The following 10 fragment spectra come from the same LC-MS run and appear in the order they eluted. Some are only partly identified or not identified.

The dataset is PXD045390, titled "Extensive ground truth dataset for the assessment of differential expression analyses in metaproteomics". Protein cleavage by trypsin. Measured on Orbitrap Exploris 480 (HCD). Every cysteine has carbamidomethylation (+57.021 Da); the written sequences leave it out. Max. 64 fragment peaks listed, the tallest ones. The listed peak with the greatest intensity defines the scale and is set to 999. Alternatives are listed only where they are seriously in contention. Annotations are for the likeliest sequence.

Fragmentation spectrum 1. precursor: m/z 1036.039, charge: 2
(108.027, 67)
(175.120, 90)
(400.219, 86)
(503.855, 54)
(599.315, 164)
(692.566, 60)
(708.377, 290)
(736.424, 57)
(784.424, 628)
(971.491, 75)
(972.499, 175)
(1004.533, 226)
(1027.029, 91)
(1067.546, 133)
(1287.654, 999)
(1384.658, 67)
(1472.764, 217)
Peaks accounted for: [(175.120, "y1+ +R"), (1004.533, "y9+"), (1287.654, "y12+ +PAD"), (708.377, "y13++ +K"), (1472.764, "y14+ +G"), (400.219, "b4+"), (599.315, "b6+ +AQ"), (784.424, "b8+ +GK"), (1067.546, "b11+ +PAD"), (1384.658, "b14+ +STE"), (1027.029, "prec-H2O++")]
Best match: AKAEAQGKPADSTEVLQATR [0.90]
Monoisotopic mass: 2070.0705 Da
Backbone bonds with an ion: 7 of 19

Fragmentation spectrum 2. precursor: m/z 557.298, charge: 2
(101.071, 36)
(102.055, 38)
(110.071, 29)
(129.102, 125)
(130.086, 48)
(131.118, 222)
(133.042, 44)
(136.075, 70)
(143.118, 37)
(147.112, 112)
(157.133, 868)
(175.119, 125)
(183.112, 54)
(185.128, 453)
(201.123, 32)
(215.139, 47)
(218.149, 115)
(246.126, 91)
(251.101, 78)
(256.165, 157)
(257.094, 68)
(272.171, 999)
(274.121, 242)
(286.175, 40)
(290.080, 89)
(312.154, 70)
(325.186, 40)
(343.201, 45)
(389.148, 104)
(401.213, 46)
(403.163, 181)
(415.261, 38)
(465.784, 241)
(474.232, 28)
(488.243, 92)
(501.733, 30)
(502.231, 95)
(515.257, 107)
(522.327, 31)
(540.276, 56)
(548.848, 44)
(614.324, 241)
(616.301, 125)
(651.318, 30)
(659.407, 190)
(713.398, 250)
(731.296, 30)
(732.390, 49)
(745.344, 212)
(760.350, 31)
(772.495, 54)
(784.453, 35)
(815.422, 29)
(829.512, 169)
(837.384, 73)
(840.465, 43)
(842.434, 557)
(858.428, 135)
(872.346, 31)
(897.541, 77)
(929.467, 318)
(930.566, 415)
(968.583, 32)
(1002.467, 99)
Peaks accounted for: [(175.119, "y1+ +R"), (401.213, "y3+ +PE"), (488.243, "y4+ +S"), (616.301, "y5+ +Q"), (745.344, "y6+ +E"), (858.428, "y7+ +L"), (929.467, "y8+ +A"), (185.128, "b2+ +AI"), (256.165, "b3+ +A"), (157.133, "a2+"), (101.071, "immonium Q"), (102.055, "immonium E")]
Best match: AIALEQSPER [0.70]; or AIAIEQSPER [0.25]
The I/L forms fit the peaks equally well.
Further peaks fit a co-eluting peptide: LCEVVQDPR (2+), giving y2+ 272.171, b2+ 274.121, b3+ 403.163, b4+ 502.231, y4+ 515.257, y5+ 614.324, y7+ 842.434, y8+ 1002.467

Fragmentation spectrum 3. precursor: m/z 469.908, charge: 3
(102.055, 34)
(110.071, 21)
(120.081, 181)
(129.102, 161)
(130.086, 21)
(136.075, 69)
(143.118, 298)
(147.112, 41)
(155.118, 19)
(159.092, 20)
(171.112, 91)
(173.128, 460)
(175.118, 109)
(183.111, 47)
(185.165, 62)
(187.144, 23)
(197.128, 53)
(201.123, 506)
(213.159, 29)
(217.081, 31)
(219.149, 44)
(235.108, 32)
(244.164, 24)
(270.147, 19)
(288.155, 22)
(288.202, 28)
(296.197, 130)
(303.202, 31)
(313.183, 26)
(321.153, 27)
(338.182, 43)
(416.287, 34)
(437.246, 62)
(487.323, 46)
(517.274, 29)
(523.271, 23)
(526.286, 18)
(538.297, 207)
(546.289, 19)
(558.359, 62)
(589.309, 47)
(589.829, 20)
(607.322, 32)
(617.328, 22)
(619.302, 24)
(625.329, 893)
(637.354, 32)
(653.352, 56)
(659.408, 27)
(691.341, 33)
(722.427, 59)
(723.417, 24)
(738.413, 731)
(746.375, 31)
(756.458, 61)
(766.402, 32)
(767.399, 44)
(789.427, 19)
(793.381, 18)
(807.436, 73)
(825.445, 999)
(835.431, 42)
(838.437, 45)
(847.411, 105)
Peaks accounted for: [(175.118, "y1+ +R"), (546.289, "y4+ +EIE"), (617.328, "y5+ +A"), (746.375, "y6+ +E"), (847.411, "y7+ +T"), (619.302, "y10++ +DFK"), (171.112, "b2+ +GI"), (143.118, "a2+"), (102.055, "immonium E"), (120.081, "immonium F")]
Best match: GIDFKTEAEIER [0.90]
Monoisotopic mass: 1406.7042 Da
Backbone bonds with an ion: 6 of 11
Further peaks fit a co-eluting peptide: ISISTVYR (2+), giving b2+ 201.123, y2+ 338.182, y3+ 437.246, y4+ 538.297, y5+ 625.329, y6+ 738.413, y7+ 825.445

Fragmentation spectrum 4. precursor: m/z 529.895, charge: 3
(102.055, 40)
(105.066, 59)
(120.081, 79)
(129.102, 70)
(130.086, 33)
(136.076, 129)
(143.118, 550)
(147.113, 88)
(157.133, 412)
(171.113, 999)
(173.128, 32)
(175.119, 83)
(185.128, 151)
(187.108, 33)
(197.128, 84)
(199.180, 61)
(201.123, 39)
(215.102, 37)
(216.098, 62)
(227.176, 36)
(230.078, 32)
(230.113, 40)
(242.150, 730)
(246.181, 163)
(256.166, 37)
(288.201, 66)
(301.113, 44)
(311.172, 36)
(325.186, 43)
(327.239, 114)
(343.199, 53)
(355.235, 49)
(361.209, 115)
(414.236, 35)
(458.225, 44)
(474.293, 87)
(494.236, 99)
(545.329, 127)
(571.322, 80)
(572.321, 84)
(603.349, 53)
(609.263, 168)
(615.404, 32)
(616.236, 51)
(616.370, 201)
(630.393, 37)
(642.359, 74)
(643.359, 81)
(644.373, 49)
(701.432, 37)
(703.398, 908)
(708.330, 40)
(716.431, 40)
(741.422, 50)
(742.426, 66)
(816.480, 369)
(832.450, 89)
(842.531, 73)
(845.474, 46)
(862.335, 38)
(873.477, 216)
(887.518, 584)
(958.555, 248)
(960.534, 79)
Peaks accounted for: [(175.119, "y1+ +R"), (494.236, "y4+ +GFD"), (609.263, "y5+ +D"), (708.330, "y6+ +V"), (616.236, "b5+"), (862.335, "b7-H2O+"), (120.081, "immonium F"), (136.076, "immonium Y")]
Best match: THDDFYTVDGFDR [0.90]
Monoisotopic mass: 1586.6638 Da
Backbone bonds with an ion: 5 of 12
Further peaks fit a co-eluting peptide: VAALSAAIDVK (2+), giving y1+ 147.113, b2+ 171.113, b3+ 242.150, y2+ 246.181, b4+ 355.235, y3+ 361.209, y4+ 474.293, y5+ 545.329, y6+ 616.370, y7+ 703.398, y8+ 816.480, y9+ 887.518, y10+ 958.555

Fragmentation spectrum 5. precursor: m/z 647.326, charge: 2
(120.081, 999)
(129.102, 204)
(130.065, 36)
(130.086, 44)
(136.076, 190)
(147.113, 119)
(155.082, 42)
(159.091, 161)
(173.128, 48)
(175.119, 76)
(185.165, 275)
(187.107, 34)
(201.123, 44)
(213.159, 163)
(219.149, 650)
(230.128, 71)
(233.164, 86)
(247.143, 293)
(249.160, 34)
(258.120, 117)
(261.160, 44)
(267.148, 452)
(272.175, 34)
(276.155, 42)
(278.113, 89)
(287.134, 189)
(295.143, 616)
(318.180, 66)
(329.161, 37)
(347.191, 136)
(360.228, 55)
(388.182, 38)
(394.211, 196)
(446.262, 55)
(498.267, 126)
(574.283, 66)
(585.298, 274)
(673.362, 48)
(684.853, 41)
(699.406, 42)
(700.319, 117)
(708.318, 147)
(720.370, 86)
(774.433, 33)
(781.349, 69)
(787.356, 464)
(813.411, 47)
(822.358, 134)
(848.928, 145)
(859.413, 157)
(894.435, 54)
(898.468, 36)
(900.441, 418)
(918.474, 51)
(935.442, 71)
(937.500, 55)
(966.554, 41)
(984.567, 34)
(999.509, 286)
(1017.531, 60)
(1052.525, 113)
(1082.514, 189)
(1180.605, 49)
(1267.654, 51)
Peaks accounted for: [(175.119, "y1+ +R"), (498.267, "y4+ +PPE"), (585.298, "y5+ +S"), (700.319, "y6+ +D"), (787.356, "y7+ +S"), (900.441, "y8+ +L"), (999.509, "y9+ +V"), (295.143, "b2+ +FF"), (394.211, "b3+ +V"), (287.134, "y2-NH3+"), (267.148, "a2+"), (173.128, "int. LS-CO"), (201.123, "int. LS"), (219.149, "int. FV-CO"), (247.143, "int. FV"), (120.081, "immonium F")]
Best match: FFVLSDSPPER [0.99]
Monoisotopic mass: 1292.6401 Da
Backbone bonds with an ion: 7 of 10
Further peaks fit a co-eluting peptide: VIFINPYEGDK (2+), giving y1+ 147.113, b2+ 213.159, b3+ 360.228, y6+ 708.318, y7+ 822.358, y8+ 935.442, y9+ 1082.514

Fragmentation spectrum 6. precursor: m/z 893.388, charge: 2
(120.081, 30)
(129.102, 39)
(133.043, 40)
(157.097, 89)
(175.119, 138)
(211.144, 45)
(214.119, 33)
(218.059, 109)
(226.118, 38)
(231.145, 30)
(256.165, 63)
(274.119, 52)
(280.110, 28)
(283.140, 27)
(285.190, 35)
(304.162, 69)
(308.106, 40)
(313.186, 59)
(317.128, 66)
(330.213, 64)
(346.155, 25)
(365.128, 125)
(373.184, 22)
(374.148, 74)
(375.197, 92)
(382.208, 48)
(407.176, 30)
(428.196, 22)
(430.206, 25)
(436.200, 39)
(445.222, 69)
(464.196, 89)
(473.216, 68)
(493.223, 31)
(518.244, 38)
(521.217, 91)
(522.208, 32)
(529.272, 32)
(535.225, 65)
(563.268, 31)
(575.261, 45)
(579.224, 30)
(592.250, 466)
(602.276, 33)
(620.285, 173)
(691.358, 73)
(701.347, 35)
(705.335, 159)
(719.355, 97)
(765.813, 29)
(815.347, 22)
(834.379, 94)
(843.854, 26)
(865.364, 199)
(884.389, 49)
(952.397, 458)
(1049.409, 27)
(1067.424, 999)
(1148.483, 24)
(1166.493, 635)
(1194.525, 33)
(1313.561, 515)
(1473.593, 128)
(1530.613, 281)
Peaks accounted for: [(175.119, "y1+ +R"), (304.162, "y2+ +E"), (375.197, "y3+ +A"), (535.225, "y4+ +C"), (592.250, "y5+ +G"), (705.335, "y6+ +I"), (865.364, "y7+ +C"), (952.397, "y8+ +S"), (1067.424, "y9+ +D"), (1166.493, "y10+ +V"), (1313.561, "y11+ +F"), (1473.593, "y12+ +C"), (1530.613, "y13+ +G"), (765.813, "y13++"), (815.347, "y14++ +V"), (843.854, "y15++ +G"), (157.097, "b2+ +VG"), (256.165, "b3+ +V"), (313.186, "b4+ +G"), (473.216, "b5+ +C"), (620.285, "b6+ +F"), (719.355, "b7+ +V"), (834.379, "b8+ +D"), (1194.525, "b11+ +SCI"), (1049.409, "y9-H2O+"), (1148.483, "y10-H2O+"), (602.276, "b6-H2O+"), (701.347, "b7-H2O+"), (129.102, "a2+"), (285.190, "a4+"), (445.222, "a5+"), (691.358, "a7+"), (884.389, "prec-H2O++"), (214.119, "int. GVG"), (218.059, "int. GC"), (280.110, "int. CF-CO"), (308.106, "int. CF"), (317.128, "int. VGC"), (365.128, "int. GCF"), (374.148, "int. GVGC"), (407.176, "int. CFV"), (464.196, "int. VGCF"), (120.081, "immonium F"), (133.043, "immonium C(cam)")]
Best match: VGVGCFVDSCIGCAER [0.99]
Monoisotopic mass: 1784.7644 Da
Backbone bonds with an ion: 15 of 15

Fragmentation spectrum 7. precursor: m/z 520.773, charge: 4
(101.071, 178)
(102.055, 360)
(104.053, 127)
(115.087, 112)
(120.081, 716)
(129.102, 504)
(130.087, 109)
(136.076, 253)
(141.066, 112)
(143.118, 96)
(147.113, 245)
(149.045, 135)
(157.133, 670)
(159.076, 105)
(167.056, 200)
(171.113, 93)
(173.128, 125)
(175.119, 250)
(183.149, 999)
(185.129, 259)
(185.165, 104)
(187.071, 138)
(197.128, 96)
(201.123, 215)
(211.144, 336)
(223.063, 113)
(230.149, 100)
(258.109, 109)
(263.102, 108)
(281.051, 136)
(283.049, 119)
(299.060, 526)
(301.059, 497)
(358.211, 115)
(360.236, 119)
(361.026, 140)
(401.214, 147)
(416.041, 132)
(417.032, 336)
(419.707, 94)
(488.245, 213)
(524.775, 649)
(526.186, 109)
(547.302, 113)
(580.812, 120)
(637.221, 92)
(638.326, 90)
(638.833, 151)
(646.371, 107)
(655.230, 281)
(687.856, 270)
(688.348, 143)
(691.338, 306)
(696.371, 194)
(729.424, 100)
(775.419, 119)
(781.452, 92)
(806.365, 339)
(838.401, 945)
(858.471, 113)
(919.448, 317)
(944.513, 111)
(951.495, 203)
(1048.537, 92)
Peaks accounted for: [(175.119, "y1+ +R"), (360.236, "y3+ +GK"), (691.338, "y6+ +SED"), (838.401, "y7+ +F"), (419.707, "y7++"), (951.495, "y8+ +I"), (1048.537, "y9+ +P"), (524.775, "y9++"), (230.149, "b2+ +TK"), (806.365, "b7+"), (919.448, "b8+ +L"), (358.211, "int. PIF"), (101.071, "immonium Q"), (102.055, "immonium E"), (120.081, "immonium F")]
Best match: TKDGFEQLLPIFSEDGKR [0.99]
Monoisotopic mass: 2079.0637 Da
Backbone bonds with an ion: 9 of 17

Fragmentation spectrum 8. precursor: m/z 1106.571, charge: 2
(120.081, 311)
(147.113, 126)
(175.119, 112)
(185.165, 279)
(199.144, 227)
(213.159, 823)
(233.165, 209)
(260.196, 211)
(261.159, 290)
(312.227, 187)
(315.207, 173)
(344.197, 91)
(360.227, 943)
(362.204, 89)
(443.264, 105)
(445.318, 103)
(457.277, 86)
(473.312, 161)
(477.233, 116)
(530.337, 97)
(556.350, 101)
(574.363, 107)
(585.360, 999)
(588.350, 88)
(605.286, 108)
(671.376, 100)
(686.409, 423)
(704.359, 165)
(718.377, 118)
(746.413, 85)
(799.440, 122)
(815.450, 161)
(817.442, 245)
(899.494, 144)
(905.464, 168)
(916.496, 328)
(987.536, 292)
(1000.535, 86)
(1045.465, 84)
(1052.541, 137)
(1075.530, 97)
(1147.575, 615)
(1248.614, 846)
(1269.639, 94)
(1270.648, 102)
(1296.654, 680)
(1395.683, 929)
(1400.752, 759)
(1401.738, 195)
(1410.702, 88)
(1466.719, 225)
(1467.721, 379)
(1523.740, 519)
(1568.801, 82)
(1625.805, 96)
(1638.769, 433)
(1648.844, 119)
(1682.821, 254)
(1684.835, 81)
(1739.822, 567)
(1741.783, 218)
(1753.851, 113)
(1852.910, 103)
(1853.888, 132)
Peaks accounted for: [(147.113, "y1+ +K"), (260.196, "y2+ +L"), (585.360, "y5+ +PEV"), (686.409, "y6+ +T"), (815.450, "y7+ +E"), (916.496, "y8+ +T"), (987.536, "y9+ +A"), (1147.575, "y10+ +C"), (1248.614, "y11+ +T"), (1395.683, "y12+ +F"), (1466.719, "y13+ +A"), (1523.740, "y14+ +G"), (1638.769, "y15+ +D"), (1739.822, "y16+ +T"), (1852.910, "y17+ +L"), (213.159, "b2+ +VL"), (360.227, "b3+ +F"), (473.312, "b4+ +L"), (574.363, "b5+ +T"), (746.413, "b7+ +DG"), (817.442, "b8+ +A"), (1853.888, "b17+"), (556.350, "b5-H2O+"), (671.376, "b6-H2O+"), (799.440, "b8-H2O+"), (185.165, "a2+"), (445.318, "a4+"), (233.165, "int. LF-CO"), (261.159, "int. LF"), (344.197, "int. FLT-H2O"), (362.204, "int. FLT"), (477.233, "int. FLTD"), (120.081, "immonium F")]
Best match: VLFLTDGAFTCATETPEVLK [0.90]
Monoisotopic mass: 2211.1133 Da
Backbone bonds with an ion: 17 of 19
Further peaks fit a co-eluting peptide: VVIFAGGTGNPFFTTDSAAALR (2+), giving y1+ 175.119, b2+ 199.144, b3+ 312.227, b5+ 530.337, y6+ 588.350, y9+ 905.464, y10+ 1052.541, y12+ 1296.654, y13+ 1410.702, y14+ 1467.721, y17+ 1682.821, y18+ 1753.851

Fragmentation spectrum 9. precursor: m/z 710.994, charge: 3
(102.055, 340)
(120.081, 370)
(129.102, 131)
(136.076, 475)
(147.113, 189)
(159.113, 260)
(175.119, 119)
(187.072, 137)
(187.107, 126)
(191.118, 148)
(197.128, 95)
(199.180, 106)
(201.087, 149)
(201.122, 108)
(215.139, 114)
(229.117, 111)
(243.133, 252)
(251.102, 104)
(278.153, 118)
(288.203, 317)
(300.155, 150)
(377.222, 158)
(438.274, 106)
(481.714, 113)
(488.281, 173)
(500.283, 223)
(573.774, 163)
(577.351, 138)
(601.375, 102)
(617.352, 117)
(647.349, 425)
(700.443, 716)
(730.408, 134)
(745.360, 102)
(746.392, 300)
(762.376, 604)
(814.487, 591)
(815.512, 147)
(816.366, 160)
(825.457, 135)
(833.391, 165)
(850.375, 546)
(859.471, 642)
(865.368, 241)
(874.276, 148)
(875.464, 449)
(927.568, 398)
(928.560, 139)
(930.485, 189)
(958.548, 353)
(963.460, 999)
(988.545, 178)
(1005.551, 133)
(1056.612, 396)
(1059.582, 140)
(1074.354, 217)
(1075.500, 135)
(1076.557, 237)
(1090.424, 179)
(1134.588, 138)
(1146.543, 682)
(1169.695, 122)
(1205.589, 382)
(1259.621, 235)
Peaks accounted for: [(147.113, "y1+ +K"), (617.352, "y5+"), (746.392, "y6+ +E"), (859.471, "y7+ +L"), (958.548, "y8+ +V"), (874.276, "b7+"), (1074.354, "b9+ +AE"), (129.102, "y1-H2O+"), (102.055, "immonium E"), (120.081, "immonium F"), (136.076, "immonium Y")]
Best match: CFADGCYAEVVLEDELLK [0.90]
Monoisotopic mass: 2129.9649 Da
Backbone bonds with an ion: 7 of 17
Further peaks fit a co-eluting peptide: AFGEKDMALLEINPLIVMK (3+), giving y2+ 278.153, y3+ 377.222, y6+ 700.443, y7+ 814.487, b8+ 850.375, y8+ 927.568, b9+ 963.460, y9+ 1056.612, y10+ 1169.695, b11+ 1205.589

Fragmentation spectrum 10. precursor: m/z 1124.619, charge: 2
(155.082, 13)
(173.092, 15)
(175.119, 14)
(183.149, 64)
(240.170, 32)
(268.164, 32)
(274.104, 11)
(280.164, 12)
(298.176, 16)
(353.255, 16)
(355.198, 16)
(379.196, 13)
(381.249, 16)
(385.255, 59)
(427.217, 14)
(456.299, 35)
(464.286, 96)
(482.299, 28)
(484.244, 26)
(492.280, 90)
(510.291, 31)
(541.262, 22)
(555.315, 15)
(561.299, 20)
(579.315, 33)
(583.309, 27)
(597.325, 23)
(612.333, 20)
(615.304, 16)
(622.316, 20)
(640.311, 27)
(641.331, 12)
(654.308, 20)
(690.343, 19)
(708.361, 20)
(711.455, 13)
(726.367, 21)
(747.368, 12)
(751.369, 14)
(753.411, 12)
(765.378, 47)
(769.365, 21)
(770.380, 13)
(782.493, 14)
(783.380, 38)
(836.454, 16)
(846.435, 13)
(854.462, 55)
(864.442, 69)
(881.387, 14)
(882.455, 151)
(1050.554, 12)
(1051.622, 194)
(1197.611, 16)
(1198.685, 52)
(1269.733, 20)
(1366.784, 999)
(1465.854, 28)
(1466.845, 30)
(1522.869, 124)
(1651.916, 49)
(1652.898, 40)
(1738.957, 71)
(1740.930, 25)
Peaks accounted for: [(175.119, "y1+ +R"), (385.255, "y3+ +PI"), (456.299, "y4+ +A"), (711.455, "y7+ +AAL"), (782.493, "y8+ +A"), (1051.622, "y11+ +PTA"), (1198.685, "y12+ +F"), (1269.733, "y13+ +A"), (1366.784, "y14+ +P"), (1465.854, "y15+ +V"), (1522.869, "y16+ +G"), (1651.916, "y17+ +E"), (1738.957, "y18+ +S"), (510.291, "b5+"), (597.325, "b6+ +S"), (726.367, "b7+ +E"), (783.380, "b8+ +G"), (882.455, "b9+ +V"), (1050.554, "b11+ +PA"), (1197.611, "b12+ +F"), (379.196, "b4-H2O+"), (492.280, "b5-H2O+"), (579.315, "b6-H2O+"), (708.361, "b7-H2O+"), (765.378, "b8-H2O+"), (864.442, "b9-H2O+"), (482.299, "a5+"), (854.462, "a9+"), (155.082, "int. GP"), (173.092, "int. TA"), (268.164, "int. LGP"), (274.104, "int. SEG"), (280.164, "int. PIS-H2O"), (298.176, "int. PIS"), (355.198, "int. GPIS"), (381.249, "int. LGPI"), (427.217, "int. PISE"), (583.309, "int. PISEGV"), (1466.845, "y15+ M+1")]
Best match: ELGPISEGVPAFPTAAAALAPIR [0.99]
Monoisotopic mass: 2247.2263 Da
Backbone bonds with an ion: 13 of 22